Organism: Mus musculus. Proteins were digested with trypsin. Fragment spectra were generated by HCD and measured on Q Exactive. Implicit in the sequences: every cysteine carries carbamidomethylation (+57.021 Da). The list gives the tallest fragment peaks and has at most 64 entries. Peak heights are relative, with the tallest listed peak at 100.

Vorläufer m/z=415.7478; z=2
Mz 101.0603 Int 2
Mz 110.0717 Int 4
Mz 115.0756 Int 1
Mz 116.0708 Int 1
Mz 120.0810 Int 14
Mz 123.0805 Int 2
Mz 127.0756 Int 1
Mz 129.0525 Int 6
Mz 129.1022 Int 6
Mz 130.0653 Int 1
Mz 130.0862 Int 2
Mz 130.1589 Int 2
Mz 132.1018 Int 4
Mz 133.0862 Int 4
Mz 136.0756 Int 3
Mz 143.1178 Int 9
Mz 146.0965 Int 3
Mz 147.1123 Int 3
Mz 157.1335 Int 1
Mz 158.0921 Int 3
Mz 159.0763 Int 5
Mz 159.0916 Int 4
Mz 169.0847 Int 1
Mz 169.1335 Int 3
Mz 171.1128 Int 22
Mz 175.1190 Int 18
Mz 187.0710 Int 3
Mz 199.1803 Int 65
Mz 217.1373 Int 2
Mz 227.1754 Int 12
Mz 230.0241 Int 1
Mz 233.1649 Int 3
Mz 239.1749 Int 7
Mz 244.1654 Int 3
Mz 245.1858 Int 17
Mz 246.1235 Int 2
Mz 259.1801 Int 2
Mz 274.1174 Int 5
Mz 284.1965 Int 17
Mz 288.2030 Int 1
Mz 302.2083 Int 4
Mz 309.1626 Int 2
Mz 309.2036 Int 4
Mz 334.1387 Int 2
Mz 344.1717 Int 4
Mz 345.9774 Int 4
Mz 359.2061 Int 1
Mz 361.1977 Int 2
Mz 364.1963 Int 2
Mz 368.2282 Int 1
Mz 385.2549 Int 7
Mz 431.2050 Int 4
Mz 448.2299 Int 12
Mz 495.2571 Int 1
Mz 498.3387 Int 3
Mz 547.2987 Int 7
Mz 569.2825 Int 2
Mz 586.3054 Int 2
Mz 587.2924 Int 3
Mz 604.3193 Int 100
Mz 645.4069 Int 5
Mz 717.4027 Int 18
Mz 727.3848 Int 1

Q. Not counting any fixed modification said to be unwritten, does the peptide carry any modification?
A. No, nothing to report.

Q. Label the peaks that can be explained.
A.
mz,ion
604.3193,y5
199.1803,a2
171.1128,int. LG
717.4027,y6
175.1190,y1
284.1965,b3
448.2299,y3
227.1754,b2
143.1178,int. LG-CO
547.2987,y4
274.1174,int. SW
159.0916,Imm-W
431.2050,y3-NH3
344.1717,y2-NH3
587.2924,y5-NH3
158.0921,y1-NH3
361.1977,y2
246.1235,int. SW-CO
586.3054,y5-H2O
359.2061,y6^2

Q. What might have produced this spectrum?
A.
  LLGVSWR	99%

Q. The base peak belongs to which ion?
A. Peak at m/z 604.3193, assigned y5: the last 5 residues (GVSWR), charge 1+.

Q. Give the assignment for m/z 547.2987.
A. At m/z 547.2987 the ion is y4, which denotes the last 4 residues (VSWR), charge 1+.

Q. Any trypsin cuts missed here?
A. Count: 0.

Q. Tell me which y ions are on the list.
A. y1, y2, y3, y4, y5 and y6.